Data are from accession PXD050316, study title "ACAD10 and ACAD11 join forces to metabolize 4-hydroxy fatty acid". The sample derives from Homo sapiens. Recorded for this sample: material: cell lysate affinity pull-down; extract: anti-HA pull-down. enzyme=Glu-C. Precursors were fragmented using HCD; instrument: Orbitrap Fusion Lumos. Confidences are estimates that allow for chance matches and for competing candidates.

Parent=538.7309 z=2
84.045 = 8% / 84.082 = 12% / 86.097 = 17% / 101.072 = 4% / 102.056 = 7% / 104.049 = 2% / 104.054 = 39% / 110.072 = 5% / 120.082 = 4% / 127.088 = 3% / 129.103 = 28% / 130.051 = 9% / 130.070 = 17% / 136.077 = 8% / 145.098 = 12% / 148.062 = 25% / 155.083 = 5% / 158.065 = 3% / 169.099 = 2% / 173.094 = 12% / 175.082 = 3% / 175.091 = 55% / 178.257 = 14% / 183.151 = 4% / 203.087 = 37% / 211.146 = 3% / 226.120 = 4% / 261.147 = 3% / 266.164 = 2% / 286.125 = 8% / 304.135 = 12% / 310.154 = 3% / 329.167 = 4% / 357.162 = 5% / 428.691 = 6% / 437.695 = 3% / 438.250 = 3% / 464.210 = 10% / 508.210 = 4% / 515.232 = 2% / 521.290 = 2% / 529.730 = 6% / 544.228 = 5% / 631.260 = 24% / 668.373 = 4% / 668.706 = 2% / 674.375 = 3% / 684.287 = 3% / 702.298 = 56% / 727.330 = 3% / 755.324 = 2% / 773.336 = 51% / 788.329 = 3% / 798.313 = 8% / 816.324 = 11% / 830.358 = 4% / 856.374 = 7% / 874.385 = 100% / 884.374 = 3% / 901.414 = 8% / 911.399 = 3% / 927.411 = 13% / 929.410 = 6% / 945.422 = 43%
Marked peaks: no assignments
Call: unassigned